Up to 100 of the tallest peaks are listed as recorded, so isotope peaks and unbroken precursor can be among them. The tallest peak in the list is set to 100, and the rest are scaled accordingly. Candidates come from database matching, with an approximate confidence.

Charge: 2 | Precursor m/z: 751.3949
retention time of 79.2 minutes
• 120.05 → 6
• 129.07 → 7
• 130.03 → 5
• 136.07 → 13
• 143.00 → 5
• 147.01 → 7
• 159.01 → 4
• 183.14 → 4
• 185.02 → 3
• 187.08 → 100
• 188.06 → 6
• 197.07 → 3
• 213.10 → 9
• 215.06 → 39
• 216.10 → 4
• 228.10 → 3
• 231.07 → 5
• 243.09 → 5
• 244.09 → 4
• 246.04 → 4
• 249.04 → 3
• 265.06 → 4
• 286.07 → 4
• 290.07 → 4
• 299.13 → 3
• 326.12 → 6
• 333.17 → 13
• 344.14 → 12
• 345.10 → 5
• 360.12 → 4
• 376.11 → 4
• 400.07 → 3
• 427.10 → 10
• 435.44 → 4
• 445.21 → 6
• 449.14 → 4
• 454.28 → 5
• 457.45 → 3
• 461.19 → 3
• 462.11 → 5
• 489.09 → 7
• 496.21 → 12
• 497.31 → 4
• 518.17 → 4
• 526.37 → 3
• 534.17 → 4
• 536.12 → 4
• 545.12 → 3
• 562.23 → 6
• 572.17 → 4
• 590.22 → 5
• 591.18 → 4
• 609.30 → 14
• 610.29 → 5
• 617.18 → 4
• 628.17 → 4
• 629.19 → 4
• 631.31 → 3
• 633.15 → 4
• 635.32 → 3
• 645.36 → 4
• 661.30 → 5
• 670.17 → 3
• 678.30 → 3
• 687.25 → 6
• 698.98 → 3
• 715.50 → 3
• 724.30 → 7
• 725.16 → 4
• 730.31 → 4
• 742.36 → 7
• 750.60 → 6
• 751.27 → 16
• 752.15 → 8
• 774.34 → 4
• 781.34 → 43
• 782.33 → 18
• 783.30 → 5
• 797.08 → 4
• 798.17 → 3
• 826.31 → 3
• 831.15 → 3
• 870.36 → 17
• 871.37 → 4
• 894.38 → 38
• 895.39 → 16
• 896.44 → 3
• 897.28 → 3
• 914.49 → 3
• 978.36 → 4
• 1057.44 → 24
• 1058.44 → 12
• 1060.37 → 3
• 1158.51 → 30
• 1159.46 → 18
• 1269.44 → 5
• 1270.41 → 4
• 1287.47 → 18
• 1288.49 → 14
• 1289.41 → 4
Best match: TLETYLGDLYSVK - 0.99
PTMs: none | Chemical formula: C69H108N14O23 | Calculated monoisotopic mass: 1500.7712 Da | Precursor error: +2.7 ppm | Explained intensity: 61% | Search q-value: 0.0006 | Source protein: legumain (A0A913Y711) | Measured neutral mass: 1500.775 Da | Order taken from the database: T1-L2
Peak identities: 129.07 is y1-H2O, 136.07 is imm. Y, 147.01 is y1, 187.08 is a2, 197.07 is b2-H2O, 215.06 is b2, 228.10 is y2-H2O, 246.04 is y2, 326.12 is b3-H2O, 333.17 is y3, 344.14 is b3, 427.10 is b4-H2O, 445.21 is b4, 496.21 is y4, 497.31 is y4 isotope, 590.22 is b5-H2O, 609.30 is y5, 610.29 is y5 isotope, 724.30 is y6, 725.16 is y6 isotope, 781.34 is y7, 782.33 is y7 isotope, 894.38 is y8, 895.39 is y8 isotope, 1057.44 is y9, 1058.44 is y9 isotope, 1158.51 is y10, 1159.46 is y10 isotope, 1287.47 is y11, 1288.49 is y11 isotope

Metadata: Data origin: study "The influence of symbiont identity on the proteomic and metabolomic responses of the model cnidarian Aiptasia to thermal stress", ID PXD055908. The sample was prepared from Exaiptasia diaphana. Digestion protease: trypsin. Which instrument and fragmentation? Orbitrap Fusion Lumos and HCD. MS2 resolution: low (0.5 m/z tolerance).